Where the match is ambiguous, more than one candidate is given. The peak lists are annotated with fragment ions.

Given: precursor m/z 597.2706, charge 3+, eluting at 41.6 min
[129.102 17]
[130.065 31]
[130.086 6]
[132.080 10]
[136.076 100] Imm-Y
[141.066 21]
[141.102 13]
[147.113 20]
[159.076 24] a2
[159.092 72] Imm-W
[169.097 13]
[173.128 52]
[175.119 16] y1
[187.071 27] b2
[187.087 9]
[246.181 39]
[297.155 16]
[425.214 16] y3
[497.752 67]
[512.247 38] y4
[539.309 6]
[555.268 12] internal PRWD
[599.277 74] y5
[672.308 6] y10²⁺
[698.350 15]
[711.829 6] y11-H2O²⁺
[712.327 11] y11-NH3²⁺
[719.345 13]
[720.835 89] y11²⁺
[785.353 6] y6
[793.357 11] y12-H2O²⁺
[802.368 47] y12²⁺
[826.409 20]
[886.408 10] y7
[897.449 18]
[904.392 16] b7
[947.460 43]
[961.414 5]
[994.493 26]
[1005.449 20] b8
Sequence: GEYPRWDTWSSSYR
Estimated probability: 99%
Modified residues: none
Molecular formula: C81H108N22O25
Calculated monoisotopic mass: 1788.7856 Da
Mass error: +2.4 ppm
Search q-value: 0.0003
Protein match: Beta-crystallin B1 (CRYBB1, P07318)
Protein positions: 120-133
Order not shown by the fragments: G1-E2, R5-D7, S12-Y13
Another precursor seems to contribute: SIPAQFFQEK, charge 2, m/z 597.81; its peaks: y1 147.11, y5 698.35, y6 826.41, y7 897.45, y8 994.49

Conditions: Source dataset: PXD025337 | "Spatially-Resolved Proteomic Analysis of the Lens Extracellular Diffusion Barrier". The sample was sourced from Bos taurus. The sample: material: lens cortex (laser capture microdissected). Digestion protease: trypsin. The peptide ions were fragmented by HCD; the mass spectrometer was Q Exactive Plus.